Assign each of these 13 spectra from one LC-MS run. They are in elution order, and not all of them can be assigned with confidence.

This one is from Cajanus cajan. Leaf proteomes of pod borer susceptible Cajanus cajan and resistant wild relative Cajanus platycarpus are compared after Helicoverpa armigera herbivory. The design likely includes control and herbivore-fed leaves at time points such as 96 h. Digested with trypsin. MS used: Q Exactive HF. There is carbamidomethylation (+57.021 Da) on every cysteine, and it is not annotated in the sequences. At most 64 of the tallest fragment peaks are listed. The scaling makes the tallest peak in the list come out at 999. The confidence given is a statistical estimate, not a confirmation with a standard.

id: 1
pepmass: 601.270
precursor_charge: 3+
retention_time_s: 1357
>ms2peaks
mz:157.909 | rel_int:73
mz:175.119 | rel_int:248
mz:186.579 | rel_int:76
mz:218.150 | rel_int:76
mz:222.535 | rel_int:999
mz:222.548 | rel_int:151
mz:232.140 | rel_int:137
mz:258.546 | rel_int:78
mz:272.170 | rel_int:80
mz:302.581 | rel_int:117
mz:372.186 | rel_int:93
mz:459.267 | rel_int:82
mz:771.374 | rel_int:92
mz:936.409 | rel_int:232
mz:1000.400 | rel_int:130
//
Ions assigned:
y(1): 175.119
y(2): 232.140
b(3): 372.186
y(4): 459.267
Candidates, best first: {"KDQPASNEDDNENIGR": "90%"}
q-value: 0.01 | Stretches of unproven order: K1-Q3, P4-E12, N13-I14

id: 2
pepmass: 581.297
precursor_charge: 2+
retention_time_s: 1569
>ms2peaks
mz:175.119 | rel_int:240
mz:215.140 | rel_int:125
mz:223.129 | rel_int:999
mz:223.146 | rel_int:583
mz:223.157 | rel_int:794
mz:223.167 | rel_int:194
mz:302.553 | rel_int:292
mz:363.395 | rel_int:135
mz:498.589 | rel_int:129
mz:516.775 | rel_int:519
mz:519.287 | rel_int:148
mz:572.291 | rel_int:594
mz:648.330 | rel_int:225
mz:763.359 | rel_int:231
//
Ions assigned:
y(1): 175.119
a(2): 215.140
y(9) 2+: 516.775
y(5): 519.287
prec-H2O 2+: 572.291
y(6): 648.330
y(7): 763.359
Candidates, best first: {"ELRDESGISR": "95%"}
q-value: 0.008 | Stretches of unproven order: L2-R3, S6-S9

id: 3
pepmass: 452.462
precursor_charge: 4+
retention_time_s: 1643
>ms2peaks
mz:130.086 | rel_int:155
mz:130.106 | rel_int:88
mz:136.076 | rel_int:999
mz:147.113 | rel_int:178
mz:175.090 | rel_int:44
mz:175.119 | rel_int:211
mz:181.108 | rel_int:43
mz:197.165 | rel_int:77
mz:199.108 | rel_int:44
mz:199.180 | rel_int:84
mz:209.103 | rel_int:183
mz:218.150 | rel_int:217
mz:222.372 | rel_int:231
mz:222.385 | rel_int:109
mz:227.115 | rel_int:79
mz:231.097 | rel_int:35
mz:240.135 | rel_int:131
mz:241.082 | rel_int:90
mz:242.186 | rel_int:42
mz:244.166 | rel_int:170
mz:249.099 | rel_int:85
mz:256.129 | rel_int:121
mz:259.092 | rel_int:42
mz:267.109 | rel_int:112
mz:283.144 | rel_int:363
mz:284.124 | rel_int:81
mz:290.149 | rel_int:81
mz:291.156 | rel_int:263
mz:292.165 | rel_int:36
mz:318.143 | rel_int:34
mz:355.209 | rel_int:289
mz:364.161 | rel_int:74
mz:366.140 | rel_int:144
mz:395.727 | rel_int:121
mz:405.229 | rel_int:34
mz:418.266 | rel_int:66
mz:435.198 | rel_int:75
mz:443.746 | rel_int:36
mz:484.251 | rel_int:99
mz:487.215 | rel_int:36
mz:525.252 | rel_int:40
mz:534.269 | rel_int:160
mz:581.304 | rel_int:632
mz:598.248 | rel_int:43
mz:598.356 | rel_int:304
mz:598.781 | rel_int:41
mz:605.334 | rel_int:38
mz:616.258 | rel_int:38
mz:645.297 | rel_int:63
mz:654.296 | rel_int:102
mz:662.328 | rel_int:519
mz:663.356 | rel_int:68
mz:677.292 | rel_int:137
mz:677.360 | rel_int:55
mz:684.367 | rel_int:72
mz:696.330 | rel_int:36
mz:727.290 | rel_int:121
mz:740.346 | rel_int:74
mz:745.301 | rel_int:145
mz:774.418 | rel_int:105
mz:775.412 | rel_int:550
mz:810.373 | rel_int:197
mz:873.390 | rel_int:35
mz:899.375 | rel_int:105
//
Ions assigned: nothing assigned
Candidates, best first: no reliable match

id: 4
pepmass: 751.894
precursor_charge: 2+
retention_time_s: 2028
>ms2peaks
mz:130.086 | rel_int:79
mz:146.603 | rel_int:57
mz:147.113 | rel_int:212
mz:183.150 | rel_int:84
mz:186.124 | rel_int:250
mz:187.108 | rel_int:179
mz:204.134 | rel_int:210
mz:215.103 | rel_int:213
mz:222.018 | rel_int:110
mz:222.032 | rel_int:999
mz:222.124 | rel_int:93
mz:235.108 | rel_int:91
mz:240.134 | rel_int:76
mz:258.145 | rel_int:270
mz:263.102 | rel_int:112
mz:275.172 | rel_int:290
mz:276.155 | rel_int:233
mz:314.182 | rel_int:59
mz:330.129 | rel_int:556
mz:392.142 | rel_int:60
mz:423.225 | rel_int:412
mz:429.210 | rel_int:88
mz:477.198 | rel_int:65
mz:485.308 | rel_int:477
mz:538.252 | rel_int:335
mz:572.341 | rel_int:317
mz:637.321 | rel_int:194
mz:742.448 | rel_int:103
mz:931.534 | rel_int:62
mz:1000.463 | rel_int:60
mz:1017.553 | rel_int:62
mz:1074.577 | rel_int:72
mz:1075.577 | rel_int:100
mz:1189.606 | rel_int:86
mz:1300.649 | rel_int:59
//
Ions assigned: nothing assigned
Candidates, best first: no peptide assigned

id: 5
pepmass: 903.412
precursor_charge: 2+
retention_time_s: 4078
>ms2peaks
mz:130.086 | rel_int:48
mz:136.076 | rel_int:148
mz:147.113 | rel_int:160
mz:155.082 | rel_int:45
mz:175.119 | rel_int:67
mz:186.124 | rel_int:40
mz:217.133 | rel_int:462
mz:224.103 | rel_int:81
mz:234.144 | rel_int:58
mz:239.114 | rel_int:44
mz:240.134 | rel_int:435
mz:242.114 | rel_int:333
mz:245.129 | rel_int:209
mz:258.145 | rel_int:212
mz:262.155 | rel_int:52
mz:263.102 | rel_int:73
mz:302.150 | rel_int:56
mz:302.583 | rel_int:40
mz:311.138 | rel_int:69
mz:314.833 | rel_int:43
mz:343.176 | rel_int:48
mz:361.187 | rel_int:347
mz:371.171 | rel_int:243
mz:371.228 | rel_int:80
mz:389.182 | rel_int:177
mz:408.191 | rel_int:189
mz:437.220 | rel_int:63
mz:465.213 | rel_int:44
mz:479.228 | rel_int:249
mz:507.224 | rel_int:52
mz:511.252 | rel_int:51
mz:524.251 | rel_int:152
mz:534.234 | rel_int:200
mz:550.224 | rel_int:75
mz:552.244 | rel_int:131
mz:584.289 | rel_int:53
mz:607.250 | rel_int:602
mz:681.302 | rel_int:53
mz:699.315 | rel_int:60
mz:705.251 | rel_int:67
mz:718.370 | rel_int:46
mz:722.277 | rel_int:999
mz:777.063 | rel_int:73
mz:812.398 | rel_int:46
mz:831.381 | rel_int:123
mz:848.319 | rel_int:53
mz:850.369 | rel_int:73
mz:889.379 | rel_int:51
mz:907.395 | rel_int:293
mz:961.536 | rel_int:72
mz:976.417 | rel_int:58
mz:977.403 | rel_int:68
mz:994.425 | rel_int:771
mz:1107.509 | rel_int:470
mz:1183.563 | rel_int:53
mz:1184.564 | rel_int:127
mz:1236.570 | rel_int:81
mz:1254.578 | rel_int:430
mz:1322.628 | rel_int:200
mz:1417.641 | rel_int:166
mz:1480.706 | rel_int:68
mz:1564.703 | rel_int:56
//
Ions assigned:
y(1)-NH3: 130.086
imm(Y): 136.076
y(1): 147.113
int. GP: 155.082
int. GK: 186.124
int. PF-CO: 217.133
b(3)-H2O: 224.103
b(3): 242.114
int. PF: 245.129
y(2)-H2O: 258.145
int. GPF: 302.150
int. FY: 311.138
a(4): 361.187
b(4)-H2O: 371.171
b(4): 389.182
int. PFY: 408.191
int. GPFY: 465.213
int. YFIS: 511.252
a(5): 524.251
b(5)-H2O: 534.234
y(4): 550.224
b(5): 552.244
y(5): 607.250
b(6)-H2O: 681.302
b(6): 699.315
y(6)-NH3: 705.251
y(6): 722.277
b(7): 812.398
y(14) 2+: 831.381
y(7): 850.369
y(8)-H2O: 889.379
y(8): 907.395
y(9)-H2O: 976.417
y(9)-NH3: 977.403
y(9): 994.425
y(10): 1107.509
y(11)-H2O: 1236.570
y(11): 1254.578
y(12): 1417.641
y(13): 1564.703
Candidates, best first: {"SGPFYFISGKDGNCEK": "90%", "SGPFYFISGKGDNCEK": "10%"}
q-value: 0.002 | Stretches of unproven order: S1-G2, N13-E15

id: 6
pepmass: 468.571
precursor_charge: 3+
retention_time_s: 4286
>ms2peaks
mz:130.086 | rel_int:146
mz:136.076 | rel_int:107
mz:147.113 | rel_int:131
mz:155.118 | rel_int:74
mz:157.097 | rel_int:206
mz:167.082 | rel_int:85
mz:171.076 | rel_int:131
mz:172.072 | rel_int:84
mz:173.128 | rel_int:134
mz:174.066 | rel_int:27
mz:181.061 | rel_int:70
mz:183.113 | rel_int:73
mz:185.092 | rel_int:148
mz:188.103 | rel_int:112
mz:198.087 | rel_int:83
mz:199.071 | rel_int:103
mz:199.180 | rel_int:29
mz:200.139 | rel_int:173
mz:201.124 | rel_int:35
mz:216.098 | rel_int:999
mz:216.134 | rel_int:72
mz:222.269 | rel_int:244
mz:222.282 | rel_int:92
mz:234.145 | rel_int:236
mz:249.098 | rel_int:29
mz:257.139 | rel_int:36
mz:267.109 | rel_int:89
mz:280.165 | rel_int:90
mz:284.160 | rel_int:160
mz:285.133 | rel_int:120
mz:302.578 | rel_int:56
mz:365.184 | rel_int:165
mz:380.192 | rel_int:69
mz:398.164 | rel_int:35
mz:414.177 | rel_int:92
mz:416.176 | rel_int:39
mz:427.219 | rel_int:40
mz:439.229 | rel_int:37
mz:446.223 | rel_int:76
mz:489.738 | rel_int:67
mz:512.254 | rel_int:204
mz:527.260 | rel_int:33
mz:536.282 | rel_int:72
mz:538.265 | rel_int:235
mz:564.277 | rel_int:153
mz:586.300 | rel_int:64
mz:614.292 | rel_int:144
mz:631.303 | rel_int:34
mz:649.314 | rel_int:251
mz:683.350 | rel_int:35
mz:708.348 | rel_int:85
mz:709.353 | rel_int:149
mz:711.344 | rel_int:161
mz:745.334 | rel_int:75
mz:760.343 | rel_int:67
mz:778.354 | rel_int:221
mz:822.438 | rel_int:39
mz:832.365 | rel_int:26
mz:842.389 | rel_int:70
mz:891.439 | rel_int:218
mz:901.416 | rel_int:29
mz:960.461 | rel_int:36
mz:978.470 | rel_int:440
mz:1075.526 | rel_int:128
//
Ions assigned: nothing assigned
Candidates, best first: no confident match

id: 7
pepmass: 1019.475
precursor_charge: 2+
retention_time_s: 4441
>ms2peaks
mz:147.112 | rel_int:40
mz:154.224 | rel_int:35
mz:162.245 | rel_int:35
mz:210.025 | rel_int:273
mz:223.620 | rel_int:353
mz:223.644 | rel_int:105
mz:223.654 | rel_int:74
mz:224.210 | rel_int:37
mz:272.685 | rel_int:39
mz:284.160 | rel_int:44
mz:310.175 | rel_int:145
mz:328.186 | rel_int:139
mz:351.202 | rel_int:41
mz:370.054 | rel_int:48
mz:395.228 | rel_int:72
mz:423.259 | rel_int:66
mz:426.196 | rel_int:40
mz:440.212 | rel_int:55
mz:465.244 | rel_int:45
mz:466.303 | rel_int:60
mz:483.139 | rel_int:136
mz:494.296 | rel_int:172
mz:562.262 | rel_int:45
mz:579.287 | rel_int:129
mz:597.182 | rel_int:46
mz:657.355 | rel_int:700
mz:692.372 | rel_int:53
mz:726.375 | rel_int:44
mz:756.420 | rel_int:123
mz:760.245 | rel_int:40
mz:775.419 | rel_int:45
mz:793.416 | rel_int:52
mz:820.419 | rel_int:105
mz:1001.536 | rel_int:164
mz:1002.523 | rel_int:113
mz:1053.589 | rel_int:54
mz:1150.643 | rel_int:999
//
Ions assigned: nothing assigned
Candidates, best first: no reliable match

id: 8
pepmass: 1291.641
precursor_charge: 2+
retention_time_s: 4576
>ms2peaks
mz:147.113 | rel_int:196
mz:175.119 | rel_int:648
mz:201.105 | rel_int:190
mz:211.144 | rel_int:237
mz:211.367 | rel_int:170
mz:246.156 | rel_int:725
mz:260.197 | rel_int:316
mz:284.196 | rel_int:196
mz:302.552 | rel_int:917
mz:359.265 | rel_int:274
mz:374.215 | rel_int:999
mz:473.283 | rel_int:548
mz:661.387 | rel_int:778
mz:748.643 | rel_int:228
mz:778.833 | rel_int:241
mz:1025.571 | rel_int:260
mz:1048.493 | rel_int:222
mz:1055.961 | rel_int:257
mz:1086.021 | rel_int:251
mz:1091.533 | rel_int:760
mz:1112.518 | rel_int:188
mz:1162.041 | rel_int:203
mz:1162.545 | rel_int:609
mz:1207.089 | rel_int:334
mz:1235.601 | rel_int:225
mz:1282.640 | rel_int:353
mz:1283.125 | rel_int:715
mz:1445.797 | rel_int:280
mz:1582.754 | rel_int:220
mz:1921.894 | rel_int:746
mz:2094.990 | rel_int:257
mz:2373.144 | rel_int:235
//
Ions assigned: nothing assigned
Candidates, best first: unidentified

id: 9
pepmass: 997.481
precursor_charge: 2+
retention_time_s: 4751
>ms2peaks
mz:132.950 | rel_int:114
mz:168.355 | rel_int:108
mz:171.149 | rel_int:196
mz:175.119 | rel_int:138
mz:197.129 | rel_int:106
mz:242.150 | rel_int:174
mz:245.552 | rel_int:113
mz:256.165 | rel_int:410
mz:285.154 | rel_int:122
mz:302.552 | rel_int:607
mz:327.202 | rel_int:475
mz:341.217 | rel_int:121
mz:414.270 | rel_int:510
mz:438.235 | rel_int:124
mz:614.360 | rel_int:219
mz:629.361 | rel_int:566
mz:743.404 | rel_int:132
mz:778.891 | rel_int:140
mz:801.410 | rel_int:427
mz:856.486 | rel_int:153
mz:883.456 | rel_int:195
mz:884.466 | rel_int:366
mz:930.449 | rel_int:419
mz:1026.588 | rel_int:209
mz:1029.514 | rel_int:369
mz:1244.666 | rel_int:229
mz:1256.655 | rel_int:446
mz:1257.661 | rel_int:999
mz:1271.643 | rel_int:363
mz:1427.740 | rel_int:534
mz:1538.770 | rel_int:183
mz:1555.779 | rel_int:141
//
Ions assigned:
y(4): 414.270
y(6): 629.361
y(7): 743.404
y(8): 856.486
y(10): 1026.588
y(12): 1244.666
Candidates, best first: {"AGESEFESMGIINTNPVAK": "90%"}
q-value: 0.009 | Stretches of unproven order: A1-E7, S8-M9, G10-I11, T14-N15, P16-K19

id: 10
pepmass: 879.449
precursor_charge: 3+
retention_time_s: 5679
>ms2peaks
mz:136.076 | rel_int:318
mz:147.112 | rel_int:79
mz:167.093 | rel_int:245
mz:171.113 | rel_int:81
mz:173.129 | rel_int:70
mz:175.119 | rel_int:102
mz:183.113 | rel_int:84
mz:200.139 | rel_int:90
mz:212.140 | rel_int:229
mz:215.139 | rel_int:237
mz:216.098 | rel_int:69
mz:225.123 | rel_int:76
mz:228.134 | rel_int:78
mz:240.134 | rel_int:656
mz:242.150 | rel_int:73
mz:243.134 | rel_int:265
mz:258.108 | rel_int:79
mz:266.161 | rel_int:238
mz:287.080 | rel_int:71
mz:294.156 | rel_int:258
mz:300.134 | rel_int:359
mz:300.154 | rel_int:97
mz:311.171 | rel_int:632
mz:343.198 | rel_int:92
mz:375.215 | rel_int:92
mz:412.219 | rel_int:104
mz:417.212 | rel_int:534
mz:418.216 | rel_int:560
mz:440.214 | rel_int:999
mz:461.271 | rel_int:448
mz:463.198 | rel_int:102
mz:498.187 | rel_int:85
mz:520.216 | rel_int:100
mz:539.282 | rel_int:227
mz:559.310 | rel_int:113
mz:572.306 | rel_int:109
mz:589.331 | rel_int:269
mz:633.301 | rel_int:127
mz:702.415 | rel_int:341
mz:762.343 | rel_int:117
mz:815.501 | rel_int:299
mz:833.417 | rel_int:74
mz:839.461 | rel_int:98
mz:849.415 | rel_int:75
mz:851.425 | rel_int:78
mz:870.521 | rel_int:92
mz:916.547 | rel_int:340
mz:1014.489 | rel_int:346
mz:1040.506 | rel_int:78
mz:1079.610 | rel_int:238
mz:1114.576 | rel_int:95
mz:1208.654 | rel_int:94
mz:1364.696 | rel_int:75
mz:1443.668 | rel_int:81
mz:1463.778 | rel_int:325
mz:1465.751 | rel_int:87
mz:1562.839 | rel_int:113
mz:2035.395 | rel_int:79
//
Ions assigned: nothing assigned
Candidates, best first: unidentified

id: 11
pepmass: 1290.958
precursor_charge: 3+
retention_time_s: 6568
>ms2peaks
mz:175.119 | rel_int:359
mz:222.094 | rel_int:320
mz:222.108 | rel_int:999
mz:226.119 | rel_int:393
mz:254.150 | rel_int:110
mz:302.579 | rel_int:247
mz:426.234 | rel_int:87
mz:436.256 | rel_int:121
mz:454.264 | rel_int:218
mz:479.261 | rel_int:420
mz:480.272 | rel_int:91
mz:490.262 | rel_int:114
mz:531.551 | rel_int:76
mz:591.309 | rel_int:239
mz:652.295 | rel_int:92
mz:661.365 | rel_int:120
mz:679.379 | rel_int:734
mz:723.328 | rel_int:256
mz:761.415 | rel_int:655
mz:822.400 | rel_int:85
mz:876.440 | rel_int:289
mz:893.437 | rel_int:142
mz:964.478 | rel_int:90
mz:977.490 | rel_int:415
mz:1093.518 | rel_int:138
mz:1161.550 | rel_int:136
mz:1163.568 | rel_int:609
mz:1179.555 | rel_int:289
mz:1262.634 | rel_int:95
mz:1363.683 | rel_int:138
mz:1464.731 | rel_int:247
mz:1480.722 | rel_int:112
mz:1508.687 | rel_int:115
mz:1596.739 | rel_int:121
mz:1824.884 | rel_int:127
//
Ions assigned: nothing assigned
Candidates, best first: unassigned

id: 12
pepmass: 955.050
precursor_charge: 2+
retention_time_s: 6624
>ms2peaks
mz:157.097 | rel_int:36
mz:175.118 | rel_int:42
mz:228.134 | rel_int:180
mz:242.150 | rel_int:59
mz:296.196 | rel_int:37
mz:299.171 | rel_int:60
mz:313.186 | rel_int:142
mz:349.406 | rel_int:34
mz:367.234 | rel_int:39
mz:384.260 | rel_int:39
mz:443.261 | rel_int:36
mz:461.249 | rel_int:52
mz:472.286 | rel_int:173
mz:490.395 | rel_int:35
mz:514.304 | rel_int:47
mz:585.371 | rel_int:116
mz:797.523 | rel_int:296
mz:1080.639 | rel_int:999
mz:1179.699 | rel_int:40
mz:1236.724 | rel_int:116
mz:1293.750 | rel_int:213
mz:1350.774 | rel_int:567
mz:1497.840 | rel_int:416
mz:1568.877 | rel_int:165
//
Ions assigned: nothing assigned
Candidates, best first: no confident match

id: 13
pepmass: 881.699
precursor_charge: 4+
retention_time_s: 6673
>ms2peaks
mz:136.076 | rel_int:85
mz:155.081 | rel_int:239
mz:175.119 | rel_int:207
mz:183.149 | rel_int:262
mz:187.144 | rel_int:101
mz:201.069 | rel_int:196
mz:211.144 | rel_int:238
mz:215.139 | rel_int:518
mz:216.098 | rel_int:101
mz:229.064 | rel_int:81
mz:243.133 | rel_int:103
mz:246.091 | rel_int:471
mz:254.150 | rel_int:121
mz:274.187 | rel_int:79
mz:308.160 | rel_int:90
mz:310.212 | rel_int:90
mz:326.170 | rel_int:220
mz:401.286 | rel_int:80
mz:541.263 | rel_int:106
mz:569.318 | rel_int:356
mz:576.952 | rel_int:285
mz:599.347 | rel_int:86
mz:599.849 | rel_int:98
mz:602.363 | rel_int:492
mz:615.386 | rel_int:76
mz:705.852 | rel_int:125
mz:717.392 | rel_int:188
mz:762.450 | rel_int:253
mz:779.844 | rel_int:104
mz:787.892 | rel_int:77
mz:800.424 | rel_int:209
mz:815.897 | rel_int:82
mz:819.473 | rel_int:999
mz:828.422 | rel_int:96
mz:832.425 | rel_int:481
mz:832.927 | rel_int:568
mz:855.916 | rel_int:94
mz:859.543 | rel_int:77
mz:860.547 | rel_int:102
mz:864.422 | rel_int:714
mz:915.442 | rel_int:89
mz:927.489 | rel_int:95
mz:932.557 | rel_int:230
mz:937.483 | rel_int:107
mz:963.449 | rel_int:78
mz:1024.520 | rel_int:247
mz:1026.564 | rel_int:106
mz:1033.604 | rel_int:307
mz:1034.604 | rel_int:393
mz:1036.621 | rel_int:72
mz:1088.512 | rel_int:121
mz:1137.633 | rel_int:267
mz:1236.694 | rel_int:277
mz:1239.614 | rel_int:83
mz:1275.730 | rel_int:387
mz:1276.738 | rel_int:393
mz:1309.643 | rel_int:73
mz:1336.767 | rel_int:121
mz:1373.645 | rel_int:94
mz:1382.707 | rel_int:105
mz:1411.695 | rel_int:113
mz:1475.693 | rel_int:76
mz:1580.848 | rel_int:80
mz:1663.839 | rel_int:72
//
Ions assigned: nothing assigned
Candidates, best first: no reliable match